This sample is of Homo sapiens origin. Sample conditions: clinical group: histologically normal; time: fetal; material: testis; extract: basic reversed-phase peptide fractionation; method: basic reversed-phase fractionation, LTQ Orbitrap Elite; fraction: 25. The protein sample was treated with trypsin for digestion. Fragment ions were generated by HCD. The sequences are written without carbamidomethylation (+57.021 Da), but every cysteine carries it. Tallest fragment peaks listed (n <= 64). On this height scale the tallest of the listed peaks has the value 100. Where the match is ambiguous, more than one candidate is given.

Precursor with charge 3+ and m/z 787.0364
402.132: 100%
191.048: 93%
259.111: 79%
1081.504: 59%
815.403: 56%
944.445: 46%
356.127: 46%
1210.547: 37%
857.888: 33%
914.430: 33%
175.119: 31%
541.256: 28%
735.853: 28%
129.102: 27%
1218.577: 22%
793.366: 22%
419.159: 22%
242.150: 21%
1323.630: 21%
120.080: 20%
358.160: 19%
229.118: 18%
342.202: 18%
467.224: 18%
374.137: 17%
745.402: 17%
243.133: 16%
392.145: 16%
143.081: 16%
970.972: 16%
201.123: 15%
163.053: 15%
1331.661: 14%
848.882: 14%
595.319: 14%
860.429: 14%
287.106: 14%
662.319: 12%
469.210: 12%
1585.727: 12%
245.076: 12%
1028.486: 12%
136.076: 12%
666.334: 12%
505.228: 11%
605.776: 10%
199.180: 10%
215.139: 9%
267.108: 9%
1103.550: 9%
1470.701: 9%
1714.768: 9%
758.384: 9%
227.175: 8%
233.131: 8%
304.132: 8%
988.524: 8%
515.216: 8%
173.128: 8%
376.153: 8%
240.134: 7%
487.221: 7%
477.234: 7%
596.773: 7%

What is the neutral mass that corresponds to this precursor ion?
Evaluating 3 × (m/z − 1.00728) gives 2358.087 Da.

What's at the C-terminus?
Arginine, R.

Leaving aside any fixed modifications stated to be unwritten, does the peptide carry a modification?
Yes. Modification(s): carbamylation on the N-terminus and oxidation on M1.

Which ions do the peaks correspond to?
175.119: y1; 467.224: y3; 595.319: y4; 758.384: y5; 815.403: y6; 944.445: y7; 1081.504: y8; 541.256: y8^2; 1210.547: y9; 605.776: y9^2; 1323.630: y10; 662.319: y10^2; 1470.701: y11; 735.853: y11^2; 1585.727: y12; 793.366: y12^2; 1714.768: y13; 857.888: y13^2; 914.430: y14^2; 970.972: y15^2; 191.048: b1; 304.132: b2; 419.159: b3; 596.773: y9-18^2; 848.882: y13-18^2; 240.134: b2-64; 163.053: a1; 199.180: int(LL-28); 201.123: int(LD-28); 215.139: int(LE-28); 227.175: int(LL); 229.118: int(LD); 243.133: int(LE); 245.076: int(ED); 267.108: int(EH); 342.202: int(LDL); 358.160: int(LED); 374.137: int(EDF-18); 392.145: int(EDF); 505.228: int(LEDF); 120.080: imm F; 136.076: imm Y

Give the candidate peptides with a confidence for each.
{"[Carbamyl]-M[Oxidation]LDLLEDFLEHEGYKYER": "99%"}

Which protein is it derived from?
Chromodomain-helicase-DNA-binding protein 4 (CHD4, Q14839), residues 1078 to 1095.

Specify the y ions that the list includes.
y1, y3, y4, y5, y6, y7, y8, y9, y10, y11, y12, y13, y14 and y15.

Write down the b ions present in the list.
b1, b2 and b3.

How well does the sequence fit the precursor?
The m/z calculates to 787.0352, so the error is +1.5 ppm.